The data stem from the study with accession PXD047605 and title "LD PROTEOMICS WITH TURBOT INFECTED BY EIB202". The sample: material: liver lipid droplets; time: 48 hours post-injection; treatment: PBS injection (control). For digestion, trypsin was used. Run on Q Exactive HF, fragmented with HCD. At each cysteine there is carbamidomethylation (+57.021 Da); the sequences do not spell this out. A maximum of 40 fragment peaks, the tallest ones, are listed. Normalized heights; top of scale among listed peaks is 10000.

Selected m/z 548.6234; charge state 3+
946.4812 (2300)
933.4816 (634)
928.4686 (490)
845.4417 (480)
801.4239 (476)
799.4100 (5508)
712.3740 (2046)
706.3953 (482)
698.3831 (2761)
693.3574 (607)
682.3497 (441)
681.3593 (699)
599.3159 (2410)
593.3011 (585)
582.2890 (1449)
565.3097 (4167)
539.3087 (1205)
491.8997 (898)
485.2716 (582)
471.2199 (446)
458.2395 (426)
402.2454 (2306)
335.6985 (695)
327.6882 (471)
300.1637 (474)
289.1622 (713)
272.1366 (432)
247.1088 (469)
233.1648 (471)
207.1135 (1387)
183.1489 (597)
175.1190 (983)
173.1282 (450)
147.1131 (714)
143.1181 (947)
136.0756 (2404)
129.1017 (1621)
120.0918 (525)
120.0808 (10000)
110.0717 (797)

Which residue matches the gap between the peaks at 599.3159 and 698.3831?
The match is valine (V): gap 99.0672, residue mass 99.0684.

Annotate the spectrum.
120.0808 Imm-F; 136.0756 Imm-Y; 175.1190 y1; 272.1366 y2-NH3; 289.1622 y2; 300.1637 b5(2+); 402.2454 y3; 471.2199 int. VEQN; 485.2716 b4; 565.3097 y4; 582.2890 b5-NH3; 599.3159 b5; 681.3593 b6-NH3; 698.3831 b6; 712.3740 y5; 799.4100 y6; 928.4686 y7-H2O; 946.4812 y7

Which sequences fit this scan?
KVEQNVFSFYLNR, probability 0.99

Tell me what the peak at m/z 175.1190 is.
The ion y1 gives the peak at m/z 175.1190; it corresponds to the last residue (R), charge 1+.